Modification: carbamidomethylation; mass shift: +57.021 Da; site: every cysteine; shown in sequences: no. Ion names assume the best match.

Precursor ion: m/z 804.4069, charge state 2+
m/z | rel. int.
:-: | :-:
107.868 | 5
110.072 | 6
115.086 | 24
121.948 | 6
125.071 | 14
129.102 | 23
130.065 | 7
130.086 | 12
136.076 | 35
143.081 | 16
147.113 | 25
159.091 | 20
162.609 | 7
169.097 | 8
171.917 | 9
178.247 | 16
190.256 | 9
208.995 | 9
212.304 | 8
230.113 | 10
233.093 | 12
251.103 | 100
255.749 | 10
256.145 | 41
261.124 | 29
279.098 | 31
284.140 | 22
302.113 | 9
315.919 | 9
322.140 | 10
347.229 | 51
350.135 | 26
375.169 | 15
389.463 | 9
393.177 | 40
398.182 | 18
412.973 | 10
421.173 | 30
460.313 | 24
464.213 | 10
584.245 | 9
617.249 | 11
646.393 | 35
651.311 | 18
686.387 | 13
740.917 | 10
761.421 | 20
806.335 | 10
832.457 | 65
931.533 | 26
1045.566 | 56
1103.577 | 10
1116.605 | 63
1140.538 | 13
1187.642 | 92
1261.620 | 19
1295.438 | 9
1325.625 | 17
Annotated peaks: 147.113 = y1 +K; 347.229 = y3 +SL; 460.313 = y4 +I; 646.393 = y5 +W; 761.421 = y6 +D; 832.457 = y7 +A; 931.533 = y8 +V; 1045.566 = y9 +N; 1116.605 = y10 +A; 1187.642 = y11 +A; 143.081 = b2 +AA; 421.173 = b4 +DY; 129.102 = y1-H2O; 130.086 = y1-NH3; 125.071 = b2-H2O; 115.086 = a2; 230.113 = a3; 393.177 = a4; 251.103 = internal-DY-CO; 279.098 = internal-DY; 302.113 = internal-DW; 350.135 = internal-ADY; 136.076 = imm. Y; 159.091 = imm. W
Peptide call: AADYAANVADWISLK
P(correct): 99%
Alternatives: n/a
Calculated monoisotopic mass: 1606.7991 Da; Matched intensity: 67%; Backbone bonds with an ion: 11 of 14; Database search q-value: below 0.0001; Neutral mass: 1606.799 Da; Order not fixed by the main ion series: D3-Y4, S13-L14

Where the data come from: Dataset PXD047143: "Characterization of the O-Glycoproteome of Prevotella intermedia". Taxonomy: Prevotella intermedia ATCC 25611 = DSM 20706. The proteins underwent trypsin digestion. Instrument used: Orbitrap Fusion Lumos.